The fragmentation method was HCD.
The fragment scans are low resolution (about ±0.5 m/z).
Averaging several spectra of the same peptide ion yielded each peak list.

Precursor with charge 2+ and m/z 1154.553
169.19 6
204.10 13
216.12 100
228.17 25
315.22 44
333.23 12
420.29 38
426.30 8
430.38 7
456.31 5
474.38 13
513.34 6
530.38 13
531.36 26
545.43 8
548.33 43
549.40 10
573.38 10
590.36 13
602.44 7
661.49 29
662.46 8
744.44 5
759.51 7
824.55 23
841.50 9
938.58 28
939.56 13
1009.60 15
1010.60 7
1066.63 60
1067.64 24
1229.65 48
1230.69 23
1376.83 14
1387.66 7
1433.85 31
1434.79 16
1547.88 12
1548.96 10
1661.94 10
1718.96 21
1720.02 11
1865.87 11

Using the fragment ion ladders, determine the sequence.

With a charge of 2+, the precursor at m/z 1154.553 amounts to 2307.091 Da as a neutral molecule.

Starting from water plus a proton (19.018), the y series reads from the C-terminus:
y? 333.23: +314.21 = a mass that would fit K/Q + W
y? 420.29: +87.06 = S
y? 548.33: +128.04 = K/Q
y? 661.49: +113.16 = L/I
y? 824.55: +163.06 = Y
y? 938.58: +114.03 = N
y? 1009.60: +71.02 = A
y? 1066.63: +57.03 = G
y? 1229.65: +163.02 = Y
y? 1376.83: +147.18 = F
y? 1433.85: +57.02 = G
y? 1547.88: +114.03 = N
y? 1661.94: +114.06 = N
y? 1718.96: +57.02 = G
y? 1865.87: +146.91 = F
Between the last y ion and the whole peptide (MH+): 442.23 = a gap of unknown composition

The b-ion series, read from the N-terminus, with a start of 1.007 (one proton):
b2 216.12: +215.11 = a mass that would fit K/Q + S, or N + T
b3 315.22: +99.10 = V
b5 590.36: +275.14 = a mass that would fit F + K/Q, or K/Q + M(+15.99)

From b 315.22, y 1865.87 and the neutral mass: 128.02 = K/Q

Partial sequence: <215.11>V(K/Q)FGNNGFYGANYL(K/Q)S<314.21>. Mass does not tell L from I, so L stands for either.

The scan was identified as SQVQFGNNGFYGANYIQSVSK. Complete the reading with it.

Gap 215.11 -> SQ (215.091)
Gap 314.21 -> VSK (314.195)
Calculated mass 2307.092 Da; observed 2307.091 Da.

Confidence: high
Peak labels:
m/z 333.23: y3
m/z 420.29: y4
m/z 548.33: y5
m/z 661.49: y6
m/z 824.55: y7
m/z 938.58: y8
m/z 1009.60: y9
m/z 1066.63: y10
m/z 1229.65: y11
m/z 1376.83: y12
m/z 1433.85: y13
m/z 1547.88: y14
m/z 1661.94: y15
m/z 1718.96: y16
m/z 1865.87: y17
m/z 216.12: b2
m/z 315.22: b3
m/z 590.36: b5
m/z 530.38: y5-H2O
m/z 531.36: y5-NH3
m/z 426.30: b4-NH3
m/z 573.38: b5-NH3
m/z 744.44: b7-NH3
m/z 549.40: y5 iso1
m/z 662.46: y6 iso1
m/z 939.56: y8 iso1
m/z 1010.60: y9 iso1
m/z 1067.64: y10 iso1
m/z 1230.69: y11 iso1
m/z 1434.79: y13 iso1
m/z 1548.96: y14 iso1
m/z 1720.02: y16 iso1